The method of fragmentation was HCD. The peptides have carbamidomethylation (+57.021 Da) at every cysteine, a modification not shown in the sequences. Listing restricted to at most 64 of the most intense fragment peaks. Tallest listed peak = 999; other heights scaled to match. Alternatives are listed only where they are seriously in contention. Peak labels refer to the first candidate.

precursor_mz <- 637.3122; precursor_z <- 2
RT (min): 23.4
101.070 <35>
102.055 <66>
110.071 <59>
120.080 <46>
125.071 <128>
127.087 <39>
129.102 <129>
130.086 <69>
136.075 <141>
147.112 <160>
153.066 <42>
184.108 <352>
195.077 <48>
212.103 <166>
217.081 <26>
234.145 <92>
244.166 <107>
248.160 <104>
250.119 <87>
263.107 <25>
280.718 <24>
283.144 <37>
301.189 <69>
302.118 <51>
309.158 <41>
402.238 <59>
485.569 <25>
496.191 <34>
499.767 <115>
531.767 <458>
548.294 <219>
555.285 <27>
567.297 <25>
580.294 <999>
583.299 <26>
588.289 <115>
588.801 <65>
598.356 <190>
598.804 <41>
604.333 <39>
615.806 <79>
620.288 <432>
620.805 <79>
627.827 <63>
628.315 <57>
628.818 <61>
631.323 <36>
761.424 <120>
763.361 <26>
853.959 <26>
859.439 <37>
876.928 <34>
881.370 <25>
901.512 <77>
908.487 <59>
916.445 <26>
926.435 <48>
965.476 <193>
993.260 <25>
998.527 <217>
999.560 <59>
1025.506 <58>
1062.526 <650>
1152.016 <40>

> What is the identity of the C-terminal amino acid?
K, lysine.

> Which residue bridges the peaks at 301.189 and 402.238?
Gap: 101.049 | Match: threonine (T) | Residue mass: 101.048

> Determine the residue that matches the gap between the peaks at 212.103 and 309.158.
Subtraction gives 97.055, which matches the residue mass of proline (P) (97.053).

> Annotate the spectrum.
580.294 y11^2
1062.526 y10
531.767 y10^2
184.108 a2
548.294 y11-CH4SO^2
998.527 y10-CH4SO
965.476 y9
598.356 y6
212.103 b2
147.112 y1
136.075 imm(Y)
129.102 y1-H2O
761.424 y7
499.767 y10-CH4SO^2
244.166 y2
301.189 y3
130.086 y1-NH3
628.818 precursor-H2O^2 M+1
402.238 y4
628.315 precursor-H2O^2
302.118 internal PGM(ox)
195.077 b2-NH3
309.158 b3
496.191 b5-NH3

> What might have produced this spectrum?
NPPGM(ox)YPVTGPK (99%)

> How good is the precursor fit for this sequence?
The calculated value is m/z 637.3159, and the resulting error is -5.8 ppm.

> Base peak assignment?
mz=580.294; ion=y11^2; description=the last 11 residues (PPGMYPVTGPK), charge 2+

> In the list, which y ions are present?
y1, y2, y3, y4, y6, y7, y9, y10 and y11.

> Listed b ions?
b2 and b3.